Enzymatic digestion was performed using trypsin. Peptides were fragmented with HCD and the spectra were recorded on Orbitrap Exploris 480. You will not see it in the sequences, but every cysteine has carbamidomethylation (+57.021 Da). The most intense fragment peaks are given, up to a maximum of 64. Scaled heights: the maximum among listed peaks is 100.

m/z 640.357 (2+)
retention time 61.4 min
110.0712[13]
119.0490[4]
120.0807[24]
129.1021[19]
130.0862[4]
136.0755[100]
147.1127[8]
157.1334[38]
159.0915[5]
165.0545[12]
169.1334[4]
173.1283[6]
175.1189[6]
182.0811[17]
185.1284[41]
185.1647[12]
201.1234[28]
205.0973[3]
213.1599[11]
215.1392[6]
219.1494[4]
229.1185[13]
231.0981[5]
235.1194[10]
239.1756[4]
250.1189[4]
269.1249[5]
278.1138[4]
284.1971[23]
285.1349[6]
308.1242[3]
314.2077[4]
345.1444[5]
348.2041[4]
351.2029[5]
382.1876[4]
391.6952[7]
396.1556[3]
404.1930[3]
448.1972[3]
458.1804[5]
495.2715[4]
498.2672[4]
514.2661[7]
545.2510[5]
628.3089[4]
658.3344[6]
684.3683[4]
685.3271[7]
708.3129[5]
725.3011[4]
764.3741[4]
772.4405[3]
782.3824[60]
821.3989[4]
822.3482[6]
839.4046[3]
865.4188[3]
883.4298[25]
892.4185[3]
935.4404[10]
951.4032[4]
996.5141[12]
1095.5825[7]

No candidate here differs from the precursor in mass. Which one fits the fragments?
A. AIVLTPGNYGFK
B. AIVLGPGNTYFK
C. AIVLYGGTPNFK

A = AIVLTPGNYGFK.

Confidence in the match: 99%
Peak annotations: y_1 at 147.1127; y_3 at 351.2029; y_4 at 514.2661; y_5 at 628.3089; y_6 at 685.3271; y_7 at 782.3824; y_7^2 at 391.6952; y_8 at 883.4298; y_9 at 996.5141; y_10 at 1095.5825; b_2 at 185.1284; b_3 at 284.1971; y_1-H2O at 129.1021; y_1-NH3 at 130.0862; y_8-H2O at 865.4188; a_2 at 157.1334; internal IV-CO at 185.1647; internal GF at 205.0973; internal IV at 213.1599; internal LT at 215.1392; internal NY-CO at 250.1189; internal PGN at 269.1249; internal NY at 278.1138; internal VLT at 314.2077; imm F at 120.0807; imm Y at 136.0755